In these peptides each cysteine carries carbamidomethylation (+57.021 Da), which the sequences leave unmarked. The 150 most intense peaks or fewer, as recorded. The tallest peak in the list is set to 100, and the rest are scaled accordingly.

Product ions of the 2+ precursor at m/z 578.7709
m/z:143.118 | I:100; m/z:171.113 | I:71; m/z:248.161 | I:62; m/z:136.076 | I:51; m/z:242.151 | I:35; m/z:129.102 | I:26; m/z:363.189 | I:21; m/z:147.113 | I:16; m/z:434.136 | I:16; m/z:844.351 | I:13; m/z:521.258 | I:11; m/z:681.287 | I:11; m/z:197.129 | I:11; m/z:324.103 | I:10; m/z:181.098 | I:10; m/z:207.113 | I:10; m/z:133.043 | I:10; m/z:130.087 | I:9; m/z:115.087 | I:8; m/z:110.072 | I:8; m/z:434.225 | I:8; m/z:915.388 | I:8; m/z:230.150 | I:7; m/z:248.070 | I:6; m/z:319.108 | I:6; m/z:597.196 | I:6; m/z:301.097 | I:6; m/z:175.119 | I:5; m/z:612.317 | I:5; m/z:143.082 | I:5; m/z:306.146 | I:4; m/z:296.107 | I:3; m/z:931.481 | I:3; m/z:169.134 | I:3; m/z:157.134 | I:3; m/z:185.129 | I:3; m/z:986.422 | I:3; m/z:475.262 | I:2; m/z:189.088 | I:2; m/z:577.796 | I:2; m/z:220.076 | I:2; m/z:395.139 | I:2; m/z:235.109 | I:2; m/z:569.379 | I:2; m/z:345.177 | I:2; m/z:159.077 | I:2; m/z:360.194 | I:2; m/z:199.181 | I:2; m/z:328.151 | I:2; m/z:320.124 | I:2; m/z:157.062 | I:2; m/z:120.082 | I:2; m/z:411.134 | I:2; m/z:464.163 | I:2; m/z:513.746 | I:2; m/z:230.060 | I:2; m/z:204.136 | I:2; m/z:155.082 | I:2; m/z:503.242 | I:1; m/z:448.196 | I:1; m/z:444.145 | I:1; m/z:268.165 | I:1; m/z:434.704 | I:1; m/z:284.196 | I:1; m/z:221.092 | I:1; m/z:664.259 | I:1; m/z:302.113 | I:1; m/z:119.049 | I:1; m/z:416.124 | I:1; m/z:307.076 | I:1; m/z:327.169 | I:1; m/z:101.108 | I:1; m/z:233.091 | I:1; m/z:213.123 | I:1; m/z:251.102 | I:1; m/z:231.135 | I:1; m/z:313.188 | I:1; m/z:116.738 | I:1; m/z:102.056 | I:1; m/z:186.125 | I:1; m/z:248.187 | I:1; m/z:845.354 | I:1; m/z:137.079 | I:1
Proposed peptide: GLAAYCSAN[+0.9840]TK
Est. probability: 0.99
Modifications: deamidation on N9
Share of listed intensity explained: 85%
Observed mass: 1155.527 Da
Peak labels: 101.108 (K immonium), 115.087 (internal-AA-CO), 129.102 (y1-H2O), 130.087 (y1-NH3), 133.043 (C(cam) immonium), 136.076 (Y immonium), 137.079 (Y immonium 13C), 143.082 (internal-AA), 143.118 (a2), 147.113 (y1), 157.134 (internal-LA-CO), 159.077 (internal-SA), 171.113 (b2), 185.129 (internal-LA), 207.113 (internal-AY-CO), 220.076 (internal-CS-CO), 230.060 (internal-CS-H2O), 230.150 (y2-H2O), 231.135 (y2-NH3), 235.109 (internal-AY), 242.151 (b3), 248.070 (internal-CS), 248.161 (y2), 296.107 (internal-YC-CO), 301.097 (internal-CSA-H2O), 306.146 (internal-AAY), 313.188 (b4), 319.108 (internal-CSA), 324.103 (internal-YC), 345.177 (y3-H2O), 363.189 (y3), 395.139 (internal-AYC), 411.134 (internal-YCS), 434.136 (internal-CSAN[+0.9840]), 434.225 (y4), 503.242 (y5-H2O), 521.258 (y5), 664.259 (y6-NH3), 681.287 (y6), 844.351 (y7), 845.354 (y7 13C), 915.388 (y8), 986.422 (y9)

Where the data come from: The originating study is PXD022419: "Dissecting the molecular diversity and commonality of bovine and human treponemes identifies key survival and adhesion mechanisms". Conditions of this sample: material: cell pellet. Digested with trypsin. Instrument | Q Exactive.